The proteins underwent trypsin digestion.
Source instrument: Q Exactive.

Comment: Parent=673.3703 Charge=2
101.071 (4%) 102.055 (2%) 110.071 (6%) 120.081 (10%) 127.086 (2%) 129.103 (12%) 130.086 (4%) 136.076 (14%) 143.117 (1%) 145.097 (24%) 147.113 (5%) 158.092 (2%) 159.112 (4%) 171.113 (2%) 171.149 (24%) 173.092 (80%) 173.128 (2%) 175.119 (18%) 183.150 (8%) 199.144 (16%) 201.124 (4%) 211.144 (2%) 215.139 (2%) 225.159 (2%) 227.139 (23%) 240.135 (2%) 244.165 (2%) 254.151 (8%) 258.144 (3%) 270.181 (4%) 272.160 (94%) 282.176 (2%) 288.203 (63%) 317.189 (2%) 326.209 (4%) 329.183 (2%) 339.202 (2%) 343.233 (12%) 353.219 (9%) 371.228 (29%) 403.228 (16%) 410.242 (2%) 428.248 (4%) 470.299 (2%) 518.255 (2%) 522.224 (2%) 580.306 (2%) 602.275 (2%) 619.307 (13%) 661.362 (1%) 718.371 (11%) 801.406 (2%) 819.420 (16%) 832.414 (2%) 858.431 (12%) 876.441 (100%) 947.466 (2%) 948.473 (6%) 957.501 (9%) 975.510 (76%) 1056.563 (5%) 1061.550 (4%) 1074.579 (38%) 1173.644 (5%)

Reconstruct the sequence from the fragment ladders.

Given a precursor m/z of 673.3703 and a charge of 2+, the neutral mass equals 1344.726 Da.

Reading the y ions from the C-terminus, with water plus a proton (19.018) as the start:
y1 175.119: +156.101 = R
y2 288.203: +113.084 = L/I
y3 403.228: +115.025 = D
y4 518.255: +115.027 = D
y5 619.307: +101.052 = T
y6 718.371: +99.064 = V
y7 819.420: +101.049 = T
y8 876.441: +57.021 = G
y9 975.510: +99.069 = V
y10 1074.579: +99.069 = V
y11 1173.644: +99.065 = V
From the last y ion to the intact peptide (MH+): 172.09 = a gap consistent with A + T

From a start of one proton (1.007), the b ions read from the N-terminal end:
b2 173.092: +172.085 = a gap consistent with A + T
b3 272.160: +99.068 = V
b4 371.228: +99.068 = V
b5 470.299: +99.071 = V

Together the steps give <gap 172.085>VVVGTVTDDLR, with each open stretch written as its mass. Read L as L or I.

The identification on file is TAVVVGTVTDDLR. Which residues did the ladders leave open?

TA accounts for the 172.085 gap (calc. 172.085).
Peptide mass: 1344.725 Da (calculated).

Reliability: 0.99
Identified fragments: y8 = 876.441 | b3 = 272.160 | b2 = 173.092 | y9 = 975.510 | y2 = 288.203 | y10 = 1074.579 | b4 = 371.228 | a2 = 145.097 | int(VV-CO) = 171.149 | y1 = 175.119 | int(VV) = 199.144 | y3 = 403.228 | y7 = 819.420 | y5 = 619.307 | a4 = 343.233 | y8-H2O = 858.431 | y6 = 718.371 | y9-H2O = 957.501 | b4-H2O = 353.219 | b3-H2O = 254.151 | y10-H2O = 1056.563 | y11 = 1173.644 | int(TV) = 201.124 | int(AVV) = 270.181 | int(VGT) = 258.144 | int(AV) = 171.113 | int(TV-CO) = 173.128 | y4 = 518.255 | int(VGT-H2O) = 240.135 | b5 = 470.299 | y1-NH3 = 158.092 | y7-H2O = 801.406 | a3 = 244.165 | y5-NH3 = 602.275 | int(AV-CO) = 143.117